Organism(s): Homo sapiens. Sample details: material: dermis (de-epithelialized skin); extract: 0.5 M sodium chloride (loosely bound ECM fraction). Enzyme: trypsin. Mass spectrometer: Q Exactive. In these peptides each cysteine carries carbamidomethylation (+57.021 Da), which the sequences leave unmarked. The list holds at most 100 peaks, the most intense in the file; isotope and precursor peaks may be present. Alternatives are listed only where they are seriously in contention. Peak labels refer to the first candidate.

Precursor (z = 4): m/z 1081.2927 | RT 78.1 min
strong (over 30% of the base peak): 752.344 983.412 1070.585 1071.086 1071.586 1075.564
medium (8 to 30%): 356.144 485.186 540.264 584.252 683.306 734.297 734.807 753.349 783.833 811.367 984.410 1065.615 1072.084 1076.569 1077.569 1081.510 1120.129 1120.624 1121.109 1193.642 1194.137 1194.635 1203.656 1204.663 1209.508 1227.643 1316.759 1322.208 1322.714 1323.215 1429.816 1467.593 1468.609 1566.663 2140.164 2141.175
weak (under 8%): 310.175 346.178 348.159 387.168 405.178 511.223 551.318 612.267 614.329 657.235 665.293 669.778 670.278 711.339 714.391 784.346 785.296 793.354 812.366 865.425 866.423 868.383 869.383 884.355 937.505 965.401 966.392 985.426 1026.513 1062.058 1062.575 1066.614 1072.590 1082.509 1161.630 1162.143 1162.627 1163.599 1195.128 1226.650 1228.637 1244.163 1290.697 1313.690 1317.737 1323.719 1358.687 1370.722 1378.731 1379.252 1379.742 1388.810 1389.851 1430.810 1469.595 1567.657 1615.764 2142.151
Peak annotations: 1071.086: y19++ isotope, 1070.585: y19++, 1071.586: y19++ 2nd isotope, 1075.564: y9, 983.412: b9, 752.344: y6, 1072.084: y19++ 3rd isotope, 1076.569: y9 isotope, 1194.137: y21++ isotope, 1120.624: y20++ isotope, 1193.642: y21++, 485.186: int PEEE, 984.410: b9 isotope, 1194.635: y21++ 2nd isotope, 1467.593: b13, 811.367: b7, 753.349: y6 isotope, 1120.129: y20++, 2141.175: y19 isotope, 1322.714: y24++ isotope, 1203.656: y10, 1322.208: y24++, 1323.215: y24++ 2nd isotope, 356.144: int PEE, 540.264: y4, 683.306: b6, 1429.816: y12, 1077.569: y9 2nd isotope, 584.252: int PEEEV, 2140.164: y19, 1316.759: y11, 1204.663: y10 isotope, 1566.663: b14, 1209.508: b11, 405.178: int GTVM[+15.9949], 511.223: b4, 1195.128: y21++ 3rd isotope, 1567.657: b14 isotope, 1430.810: y12 isotope, 310.175: y2, 1062.058: y19-NH3++, 665.293: b6-H2O, 1323.719: y24++ 3rd isotope, 965.401: b9-H2O, 812.366: b7 isotope, 1313.690: y24-NH3++, 869.383: b8 isotope, 793.354: b7-H2O, 966.392: b9-NH3, 868.383: b8, 1161.630: y21-CH4SO++, 348.159: int TVM[+15.9949], 1615.764: b30-NH3++, 346.178: b3-H2O, 866.423: y7 isotope, 1378.731: y25++, 612.267: b5, 865.425: y7
Rank 1: VTYM[+15.9949]TAQGDPEEEVIGTVM[+15.9949]VPGSQNNLLLKPLLPDTEYK
Match confidence: very strong, 99%
Alternatives: none
Modified residues: oxidation on M4 and oxidation on M19; Formula: C190H305N45O65S2; Calculated monoisotopic mass: 4321.1386 Da; Mass error: +0.7 ppm; Share of listed intensity explained: 75%; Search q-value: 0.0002